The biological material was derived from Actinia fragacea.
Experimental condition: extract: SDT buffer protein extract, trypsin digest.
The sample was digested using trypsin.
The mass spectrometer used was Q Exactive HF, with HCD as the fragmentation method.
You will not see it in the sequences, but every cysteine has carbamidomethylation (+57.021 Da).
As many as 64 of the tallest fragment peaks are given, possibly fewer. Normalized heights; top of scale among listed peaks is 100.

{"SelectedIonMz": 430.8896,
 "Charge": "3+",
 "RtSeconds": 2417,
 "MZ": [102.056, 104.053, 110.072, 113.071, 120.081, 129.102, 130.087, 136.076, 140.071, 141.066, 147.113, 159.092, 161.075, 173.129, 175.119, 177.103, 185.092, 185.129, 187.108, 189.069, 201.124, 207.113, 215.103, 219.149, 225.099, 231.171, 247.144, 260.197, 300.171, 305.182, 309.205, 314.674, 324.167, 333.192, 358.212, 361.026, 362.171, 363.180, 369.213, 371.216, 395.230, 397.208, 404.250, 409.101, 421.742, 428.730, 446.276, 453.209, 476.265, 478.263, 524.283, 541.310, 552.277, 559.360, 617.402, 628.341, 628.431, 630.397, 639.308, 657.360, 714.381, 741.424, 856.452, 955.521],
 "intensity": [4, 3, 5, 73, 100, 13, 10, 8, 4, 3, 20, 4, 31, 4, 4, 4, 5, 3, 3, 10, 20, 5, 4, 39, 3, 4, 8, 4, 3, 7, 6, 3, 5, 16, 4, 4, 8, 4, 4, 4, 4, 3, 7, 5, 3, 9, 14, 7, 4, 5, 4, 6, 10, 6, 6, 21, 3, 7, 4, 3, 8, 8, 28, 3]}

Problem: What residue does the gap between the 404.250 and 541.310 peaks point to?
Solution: The separation is 137.060, consistent with histidine (H) at residue mass 137.059.

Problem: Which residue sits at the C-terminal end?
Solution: Lysine, written K.

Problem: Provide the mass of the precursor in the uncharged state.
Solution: The expression (m/z − 1.00728) × 3 evaluates to 1289.647 Da.

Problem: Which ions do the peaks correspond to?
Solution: {"y1": 147.113, "y3": 305.182, "y4": 404.250, "y5": 541.310, "y6": 628.341, "y6(2+)": 314.674, "y7": 741.424, "y7(2+)": 371.216, "y8": 856.452, "y8(2+)": 428.730, "y9": 955.521, "y9(2+)": 478.263, "b2": 189.069, "y1-H2O": 129.102, "y1-NH3": 130.087, "y2-NH3": 201.124, "y5-NH3": 524.283, "a2": 161.075, "internal VS": 187.108, "internal VD": 215.103, "internal FV-CO": 219.149, "internal SH": 225.099, "internal FV": 247.144, "internal SHV": 324.167, "internal FVD": 362.171, "internal DISH": 453.209, "M immonium": 104.053, "H immonium": 110.072, "F immonium": 120.081}

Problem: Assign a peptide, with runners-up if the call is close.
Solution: {"GMFVDISHVSAK": 0.99}

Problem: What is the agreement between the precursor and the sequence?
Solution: The calculated m/z equals 430.8885; accordingly, the error equals +2.4 ppm.

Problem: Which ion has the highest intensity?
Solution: The ion observed at m/z 120.081 is F immonium. It represents the immonium ion of phenylalanine.

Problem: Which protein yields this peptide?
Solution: Dipeptidase (LOC116300617, A0A6P8IF81, Actinia tenebrosa), residues 221 to 232.

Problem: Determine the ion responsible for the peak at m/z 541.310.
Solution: m/z 541.310, ion y5, the last 5 residues (HVSAK), charge 1+.